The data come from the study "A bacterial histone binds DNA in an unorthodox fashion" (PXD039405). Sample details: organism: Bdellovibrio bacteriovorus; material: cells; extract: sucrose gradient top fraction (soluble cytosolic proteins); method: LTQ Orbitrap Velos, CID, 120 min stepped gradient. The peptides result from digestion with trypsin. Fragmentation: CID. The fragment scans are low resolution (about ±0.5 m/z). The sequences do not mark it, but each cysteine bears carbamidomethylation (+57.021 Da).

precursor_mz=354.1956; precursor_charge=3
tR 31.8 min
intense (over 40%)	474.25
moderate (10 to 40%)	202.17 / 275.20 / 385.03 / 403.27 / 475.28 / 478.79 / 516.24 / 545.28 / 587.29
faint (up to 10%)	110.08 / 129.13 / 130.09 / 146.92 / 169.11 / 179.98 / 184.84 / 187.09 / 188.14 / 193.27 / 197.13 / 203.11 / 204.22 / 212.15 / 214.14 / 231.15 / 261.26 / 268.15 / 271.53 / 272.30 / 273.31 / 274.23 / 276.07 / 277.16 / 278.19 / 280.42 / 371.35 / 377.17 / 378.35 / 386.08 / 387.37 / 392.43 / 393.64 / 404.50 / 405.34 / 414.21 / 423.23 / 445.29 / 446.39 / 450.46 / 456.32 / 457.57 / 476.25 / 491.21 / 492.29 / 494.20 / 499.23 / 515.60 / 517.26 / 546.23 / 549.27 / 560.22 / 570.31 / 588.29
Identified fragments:
  278.19 y2 +MK
  377.17 y3 +V
  474.25 y4 +P
  545.28 y5 +A
  275.20 b2 +HH
  403.27 b3 +Q
  202.17 b3++
  516.24 b4 +L
  587.29 b5 +A
  392.43 b7++ +PV
  475.28 y4 13C
  517.26 b4 13C
  546.23 y5 13C
  588.29 b5 13C
Candidate sequences:
1) HHQLAPVMK [high]
Elemental formula: C47H77N15O11S
Precursor mass error: +0.2 ppm
Share of listed intensity explained: 53%
Taxon: Bdellovibrio bacteriovorus